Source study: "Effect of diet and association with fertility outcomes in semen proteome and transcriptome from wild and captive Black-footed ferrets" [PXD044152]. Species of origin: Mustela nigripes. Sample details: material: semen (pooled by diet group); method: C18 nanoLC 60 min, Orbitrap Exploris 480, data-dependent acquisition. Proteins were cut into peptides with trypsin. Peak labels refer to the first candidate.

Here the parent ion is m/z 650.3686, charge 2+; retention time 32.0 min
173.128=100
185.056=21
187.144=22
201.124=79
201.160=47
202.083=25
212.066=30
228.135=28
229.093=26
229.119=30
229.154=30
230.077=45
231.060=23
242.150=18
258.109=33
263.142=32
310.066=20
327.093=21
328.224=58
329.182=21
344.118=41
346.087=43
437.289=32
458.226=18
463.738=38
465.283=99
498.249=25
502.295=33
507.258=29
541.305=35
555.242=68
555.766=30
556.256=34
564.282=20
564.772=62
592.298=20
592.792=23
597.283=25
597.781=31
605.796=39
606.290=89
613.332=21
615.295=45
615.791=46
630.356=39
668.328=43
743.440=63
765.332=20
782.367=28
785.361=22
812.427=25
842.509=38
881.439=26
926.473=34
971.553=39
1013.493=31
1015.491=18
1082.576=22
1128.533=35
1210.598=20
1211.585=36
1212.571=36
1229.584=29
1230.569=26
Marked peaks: y4 502.295, y5 +Q 630.356, y6 +L 743.440, y7 +V 842.509, y8 +E 971.553, b2 +SL 201.124, b3 +Q 329.182, b4 +E 458.226, y5-NH3 613.332, y9-NH3 1082.576, y9-H2O^2 541.305, a2 173.128
Best hit: SLQEVLQNQLK
Confidence in the match: 99%
Mods: none
Chemical formula: C56H98N16O19
Calculated mass: 1298.7194 Da
Share of listed intensity explained: 22%
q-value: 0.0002
Measured neutral mass: 1298.723 Da
Order not shown by the fragments: S1-L2, N8-K11